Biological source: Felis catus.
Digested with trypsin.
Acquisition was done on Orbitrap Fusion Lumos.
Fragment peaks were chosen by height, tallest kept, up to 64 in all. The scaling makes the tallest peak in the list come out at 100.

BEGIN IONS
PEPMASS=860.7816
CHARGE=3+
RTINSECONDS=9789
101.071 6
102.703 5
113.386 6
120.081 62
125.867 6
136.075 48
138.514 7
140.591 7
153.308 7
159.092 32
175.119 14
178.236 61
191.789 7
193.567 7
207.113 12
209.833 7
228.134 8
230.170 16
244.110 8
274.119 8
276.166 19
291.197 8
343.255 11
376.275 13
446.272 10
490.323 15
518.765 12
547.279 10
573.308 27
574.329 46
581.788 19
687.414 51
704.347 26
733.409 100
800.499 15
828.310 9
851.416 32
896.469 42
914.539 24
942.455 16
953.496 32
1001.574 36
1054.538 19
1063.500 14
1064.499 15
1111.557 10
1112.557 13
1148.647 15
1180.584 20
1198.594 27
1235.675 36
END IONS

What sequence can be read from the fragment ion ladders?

Precursor neutral mass is 2579.323 Da (m/z 860.7816, charge state 3+).

Series: y; read from: C-terminus; start: water plus a proton (19.018):
y1 175.119: +156.101 = R
y2 276.166: +101.047 = T
y4 446.272: +170.106 = maybe A + V, or G + L/I; order not shown
y5 574.329: +128.057 = Q
y6 687.414: +113.085 = L/I
y7 800.499: +113.085 = L/I
y8 914.539: +114.040 = N
y9 1001.574: +87.035 = S
y10 1148.647: +147.073 = F
y11 1235.675: +87.028 = S
Beyond the last y ion, up to the whole peptide (MH+): 1344.66 = residues not identified by this step

With a proton (1.007) as the starting point, the b ladder from the N-terminus reads:
b1 343.255: +342.248 = L/I with the terminal +229.16
b2 490.323: +147.068 = F
b4 733.409: +243.086 = maybe D + Q, or E + N, or G + W; order not shown
b5 896.469: +163.060 = Y
b6 953.496: +57.027 = G
b7 1054.538: +101.042 = T
b8 1111.557: +57.019 = G
b9 1198.594: +87.037 = S

Given the precursor mass, the b ion at 1198.594 and the y ion at 1235.675 break bonds that are 147.07 apart: F

Together the steps give (tmt)-LF[243.086]YGTGSFSFSNLLQ[170.106]TR, with each open stretch written as its mass. Mass does not tell L from I, so L stands for either.

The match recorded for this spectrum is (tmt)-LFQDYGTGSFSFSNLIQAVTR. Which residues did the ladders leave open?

243.086: QD, 243.086 by calculation
170.106: AV, 170.106 by calculation
Calculated mass 2579.322 Da; observed 2579.323 Da.

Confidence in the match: 99%
Annotation:
imm(Q) 101.071
imm(F) 120.081
imm(Y) 136.075
y1 175.119
internal-NL 228.134
whole tag 230.170
y2 276.166
b1 343.255
y4 446.272
b2 490.323
y5 574.329
y6 687.414
b4 733.409
y7 800.499
b5 896.469
y8 914.539
b6 953.496
y9 1001.574
b7 1054.538
b8 1111.557
b8 isotope 1112.557
y10 1148.647
b9-H2O 1180.584
b9 1198.594
y11 1235.675